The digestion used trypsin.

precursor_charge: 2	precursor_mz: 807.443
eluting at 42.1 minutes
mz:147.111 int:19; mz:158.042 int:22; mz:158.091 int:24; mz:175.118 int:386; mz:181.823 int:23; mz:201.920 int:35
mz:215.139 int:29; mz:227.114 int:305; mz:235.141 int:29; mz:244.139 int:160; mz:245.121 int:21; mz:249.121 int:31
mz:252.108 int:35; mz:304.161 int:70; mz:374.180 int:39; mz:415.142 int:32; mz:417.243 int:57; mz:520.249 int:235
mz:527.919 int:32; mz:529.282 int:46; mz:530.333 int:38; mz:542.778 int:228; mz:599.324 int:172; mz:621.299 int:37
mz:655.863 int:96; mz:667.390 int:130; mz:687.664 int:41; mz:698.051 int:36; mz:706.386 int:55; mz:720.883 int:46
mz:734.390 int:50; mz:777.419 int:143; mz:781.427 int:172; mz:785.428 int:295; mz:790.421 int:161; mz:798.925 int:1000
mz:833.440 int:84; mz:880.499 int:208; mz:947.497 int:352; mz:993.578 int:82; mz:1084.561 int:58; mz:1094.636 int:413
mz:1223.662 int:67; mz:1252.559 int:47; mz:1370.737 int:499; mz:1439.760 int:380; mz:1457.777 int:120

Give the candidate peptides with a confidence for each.
1. SRFETLVNHLIER (near certain)

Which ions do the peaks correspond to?
y1-NH3+ at 158.09; y1+ at 175.12; int. TL at 215.14; b2-NH3+ at 227.11; b2+ at 244.14; int. NH at 252.11; y2+ at 304.16; b3-NH3+ at 374.18; y3+ at 417.24; b4+ at 520.25; y4+ at 530.33; b9++ at 542.78; b10++ at 599.32; b5+ at 621.30; b11++ at 655.86; y5+ at 667.39; a6+ at 706.39; b6+ at 734.39; y6+ at 781.43; precursor-NH3++ at 798.93; b7+ at 833.44; y7+ at 880.50; b8+ at 947.50; y8+ at 993.58; b9+ at 1084.56; y9+ at 1094.64; y10+ at 1223.66; y11+ at 1370.74; b12+ at 1439.76

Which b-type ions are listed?
b2, b4, b5, b6, b7, b8, b9, b10, b11 and b12.

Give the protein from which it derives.
Heat shock 70 kDa protein 10, mitochondrial (HSP70-10, Q9LDZ0), residues 352 to 364; it is shared, with other genes numbering 3.